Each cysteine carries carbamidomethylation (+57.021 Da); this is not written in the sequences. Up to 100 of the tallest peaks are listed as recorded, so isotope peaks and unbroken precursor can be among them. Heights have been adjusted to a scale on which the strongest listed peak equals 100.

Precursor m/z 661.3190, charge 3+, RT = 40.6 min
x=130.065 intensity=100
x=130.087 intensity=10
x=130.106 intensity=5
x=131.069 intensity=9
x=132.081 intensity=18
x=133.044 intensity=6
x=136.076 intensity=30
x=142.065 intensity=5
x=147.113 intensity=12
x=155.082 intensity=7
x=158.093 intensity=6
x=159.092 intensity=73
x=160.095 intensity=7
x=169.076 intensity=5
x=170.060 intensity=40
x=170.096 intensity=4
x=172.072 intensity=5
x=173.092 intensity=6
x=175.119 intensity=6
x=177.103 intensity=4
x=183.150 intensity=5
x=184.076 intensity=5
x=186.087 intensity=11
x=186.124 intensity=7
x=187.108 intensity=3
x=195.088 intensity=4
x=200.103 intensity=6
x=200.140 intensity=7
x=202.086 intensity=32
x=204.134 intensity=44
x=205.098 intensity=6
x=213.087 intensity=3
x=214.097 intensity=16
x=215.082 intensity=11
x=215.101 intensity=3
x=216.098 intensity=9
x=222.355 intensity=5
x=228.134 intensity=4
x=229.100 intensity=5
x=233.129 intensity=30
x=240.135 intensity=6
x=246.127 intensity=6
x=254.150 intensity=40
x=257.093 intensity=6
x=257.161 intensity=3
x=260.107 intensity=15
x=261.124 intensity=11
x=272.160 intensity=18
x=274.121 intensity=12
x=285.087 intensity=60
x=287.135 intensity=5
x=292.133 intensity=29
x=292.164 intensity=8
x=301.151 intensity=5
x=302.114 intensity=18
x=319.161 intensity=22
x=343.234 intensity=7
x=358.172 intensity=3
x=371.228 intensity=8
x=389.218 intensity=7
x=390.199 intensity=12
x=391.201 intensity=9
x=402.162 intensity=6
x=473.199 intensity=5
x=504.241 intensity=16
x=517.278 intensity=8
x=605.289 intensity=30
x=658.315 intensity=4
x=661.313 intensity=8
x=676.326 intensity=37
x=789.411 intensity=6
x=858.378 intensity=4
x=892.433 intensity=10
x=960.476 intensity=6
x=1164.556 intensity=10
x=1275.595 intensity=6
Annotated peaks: W immonium at 159.092; y(2) at 204.134; y(7) at 676.326; y(6) at 605.289; Y immonium at 136.076; y(3) at 319.161; b(2) at 302.114; y(5) at 504.241; a(2) at 274.121; y(4) at 390.199; y(1) at 147.113; y(1)-NH3 at 130.087; y(12) at 1164.556; int. PYKQ at 517.278; y(2)-H2O at 186.124; int. PYK at 389.218; W immonium isotope at 160.095; y(10) at 960.476; y(13)-NH3 at 1275.595; int. TNAD at 402.162; y(8) at 789.411; int. ATN at 287.135; y(3)-H2O at 301.151; b(7)-NH3 at 858.378; y(7)-H2O at 658.315; int. ATNA at 358.172; y(2)-NH3 at 187.108
Shortlist: {"WDPYKQGFGNIATNADGK": "99%"}
Chemical formula: C89H128N24O28 | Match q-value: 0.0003 | Source protein: Fibrinogen beta chain (FGB, F6PH38) | Position in protein: 300-317 | Taxon: Equus caballus

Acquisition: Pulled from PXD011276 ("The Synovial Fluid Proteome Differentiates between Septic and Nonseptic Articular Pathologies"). Sample origin: Equus caballus. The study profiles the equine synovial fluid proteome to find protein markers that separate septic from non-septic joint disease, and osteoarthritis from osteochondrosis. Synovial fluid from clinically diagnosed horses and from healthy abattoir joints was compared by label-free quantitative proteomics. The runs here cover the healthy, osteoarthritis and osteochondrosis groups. Experimental condition: material: synovial fluid; health: osteoarthritis; extract: ProteoMiner low-abundance protein enrichment, on-bead tryptic digest. The digest was prepared with trypsin. Spectra were acquired on Q Exactive.